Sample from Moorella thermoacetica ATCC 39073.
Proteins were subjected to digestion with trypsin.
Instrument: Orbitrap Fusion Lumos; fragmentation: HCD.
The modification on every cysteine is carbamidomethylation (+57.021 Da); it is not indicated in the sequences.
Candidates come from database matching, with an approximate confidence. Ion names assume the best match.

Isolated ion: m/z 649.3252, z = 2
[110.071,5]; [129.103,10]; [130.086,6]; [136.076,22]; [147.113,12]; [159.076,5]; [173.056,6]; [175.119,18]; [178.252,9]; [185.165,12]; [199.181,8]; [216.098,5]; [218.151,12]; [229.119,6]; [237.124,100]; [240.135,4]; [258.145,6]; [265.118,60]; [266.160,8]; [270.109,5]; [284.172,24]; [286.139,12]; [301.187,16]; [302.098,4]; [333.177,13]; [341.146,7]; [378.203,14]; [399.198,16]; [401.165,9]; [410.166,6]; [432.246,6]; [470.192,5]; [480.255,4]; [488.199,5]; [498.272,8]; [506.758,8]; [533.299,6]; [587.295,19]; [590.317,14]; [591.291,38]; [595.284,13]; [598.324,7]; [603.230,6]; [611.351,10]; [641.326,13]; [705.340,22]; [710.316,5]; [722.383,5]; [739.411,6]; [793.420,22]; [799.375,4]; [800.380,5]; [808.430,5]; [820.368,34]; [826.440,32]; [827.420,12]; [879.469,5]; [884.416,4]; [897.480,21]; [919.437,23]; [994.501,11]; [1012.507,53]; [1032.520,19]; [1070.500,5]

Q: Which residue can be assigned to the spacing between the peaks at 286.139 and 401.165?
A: Gap: 115.026 | Match: aspartate (D) | Residue mass: 115.027

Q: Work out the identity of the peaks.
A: y1 147.113, y2 284.172, y3 399.198, y4 498.272, y5 611.351, y6 739.411, y7 826.440, y8 897.480, y9 1012.507, y9^2 506.758, b2 173.056, b3 286.139, b4 401.165, b8 800.380, y1-H2O 129.103, y1-NH3 130.086, y2-H2O 266.160, y4-H2O 480.255, y6-NH3 722.383, y7-H2O 808.430, y8-H2O 879.469, y9-H2O 994.501, a3 258.145, imm. H 110.071

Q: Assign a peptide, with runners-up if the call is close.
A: DGIDASQLVDHK, probability 99%

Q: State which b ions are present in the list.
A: b2, b3, b4 and b8.